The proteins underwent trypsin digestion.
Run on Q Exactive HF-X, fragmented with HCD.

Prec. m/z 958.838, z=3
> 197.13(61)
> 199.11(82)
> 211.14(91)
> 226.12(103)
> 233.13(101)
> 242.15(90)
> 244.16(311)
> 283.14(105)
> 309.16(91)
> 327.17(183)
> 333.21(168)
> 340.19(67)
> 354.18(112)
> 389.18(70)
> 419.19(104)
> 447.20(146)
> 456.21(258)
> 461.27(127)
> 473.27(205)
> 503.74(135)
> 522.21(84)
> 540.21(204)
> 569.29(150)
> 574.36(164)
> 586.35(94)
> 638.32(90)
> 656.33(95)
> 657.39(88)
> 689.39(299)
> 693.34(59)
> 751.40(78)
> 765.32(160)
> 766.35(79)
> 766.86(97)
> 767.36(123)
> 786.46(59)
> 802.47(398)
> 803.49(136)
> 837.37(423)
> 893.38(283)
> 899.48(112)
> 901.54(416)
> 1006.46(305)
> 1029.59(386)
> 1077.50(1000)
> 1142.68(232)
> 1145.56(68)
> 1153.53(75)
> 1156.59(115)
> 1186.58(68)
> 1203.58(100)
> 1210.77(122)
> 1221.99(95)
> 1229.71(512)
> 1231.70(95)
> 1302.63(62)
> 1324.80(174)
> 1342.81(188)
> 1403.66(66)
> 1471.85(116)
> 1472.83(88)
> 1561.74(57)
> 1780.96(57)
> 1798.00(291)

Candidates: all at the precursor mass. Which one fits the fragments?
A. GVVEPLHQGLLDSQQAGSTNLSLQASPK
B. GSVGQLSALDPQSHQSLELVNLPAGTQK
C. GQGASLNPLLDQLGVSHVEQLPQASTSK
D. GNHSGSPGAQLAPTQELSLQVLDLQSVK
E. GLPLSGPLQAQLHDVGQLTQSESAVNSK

Answer: D

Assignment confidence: very strong, 99%
Labelled peaks: int. PT at 199.11, int. PGA at 226.12, int. QL at 242.15, int. PTQ-H2O at 309.16, int. PTQ at 327.17, y3 at 333.21, int. PGAQ at 354.18, b10++ at 447.20, int. PTQE at 456.21, y4 at 461.27, b11++ at 503.74, b6-H2O at 522.21, b6 at 540.21, int. PTQEL at 569.29, y5 at 574.36, b14++ at 638.32, y6 at 689.39, b15-H2O++ at 693.34, b9 at 765.32, b16++ at 766.86, b16++ isotope at 767.36, y7 at 802.47, b10 at 893.38, y8 at 901.54, b11 at 1006.46, y9 at 1029.59, b12 at 1077.50, y10 at 1142.68, y11 at 1229.71, y12-H2O at 1324.80, y12 at 1342.81, b15 at 1403.66, y13 at 1471.85, y16-NH3 at 1780.96, y16 at 1798.00